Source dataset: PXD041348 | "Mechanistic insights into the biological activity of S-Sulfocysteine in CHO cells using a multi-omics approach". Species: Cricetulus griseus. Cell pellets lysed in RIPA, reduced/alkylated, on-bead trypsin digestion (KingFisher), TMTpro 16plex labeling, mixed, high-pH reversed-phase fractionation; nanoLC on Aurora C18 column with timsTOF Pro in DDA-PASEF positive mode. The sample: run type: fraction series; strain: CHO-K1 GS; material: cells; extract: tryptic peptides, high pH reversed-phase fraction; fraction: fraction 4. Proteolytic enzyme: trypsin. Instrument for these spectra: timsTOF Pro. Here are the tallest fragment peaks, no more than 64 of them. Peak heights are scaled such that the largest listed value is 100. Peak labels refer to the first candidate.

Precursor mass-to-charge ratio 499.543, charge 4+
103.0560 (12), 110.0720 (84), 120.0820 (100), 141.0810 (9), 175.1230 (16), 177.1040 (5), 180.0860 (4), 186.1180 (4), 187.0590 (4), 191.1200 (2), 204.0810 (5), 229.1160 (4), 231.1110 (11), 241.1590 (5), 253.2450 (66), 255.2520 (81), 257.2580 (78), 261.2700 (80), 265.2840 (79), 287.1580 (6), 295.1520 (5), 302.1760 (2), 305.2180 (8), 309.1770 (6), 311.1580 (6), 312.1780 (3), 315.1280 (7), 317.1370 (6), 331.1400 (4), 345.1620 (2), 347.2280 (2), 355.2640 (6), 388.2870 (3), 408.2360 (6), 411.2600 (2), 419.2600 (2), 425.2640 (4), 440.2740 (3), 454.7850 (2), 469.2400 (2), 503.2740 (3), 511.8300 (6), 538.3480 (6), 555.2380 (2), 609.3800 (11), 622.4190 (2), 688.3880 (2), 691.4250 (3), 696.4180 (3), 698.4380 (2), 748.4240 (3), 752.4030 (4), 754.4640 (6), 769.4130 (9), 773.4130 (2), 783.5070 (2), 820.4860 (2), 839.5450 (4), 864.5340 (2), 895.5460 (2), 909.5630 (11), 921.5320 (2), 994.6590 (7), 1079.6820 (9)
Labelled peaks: 312.18 = y2 +HR; 425.26 = y3 +I; 538.35 = y4 +L; 609.38 = y5 +A; 769.41 = y6 +C(cam); 909.56 = b3 +(tmtpro)-K(tmtpro)DG; 511.83 = b4²⁺ +L; 1079.68 = b5 +G; 295.15 = y2-NH3; 408.24 = y3-NH3; 345.16 = internal C(cam)AL; 110.07 = H immonium; 120.08 = F immonium
Potential peptides:
1) (tmtpro)-K(tmtpro)DGLGFC(cam)ALIHR: 98%
Modifications: a TMTpro tag on the N-terminus, a TMTpro tag on K1 and carbamidomethylation on C7
Calculated monoisotopic mass: 1994.1381 Da
Bond coverage: 8 of 11
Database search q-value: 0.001
Precursor neutral mass: 1994.143 Da
Order not fixed by the main ion series: K1-G3, H11-R12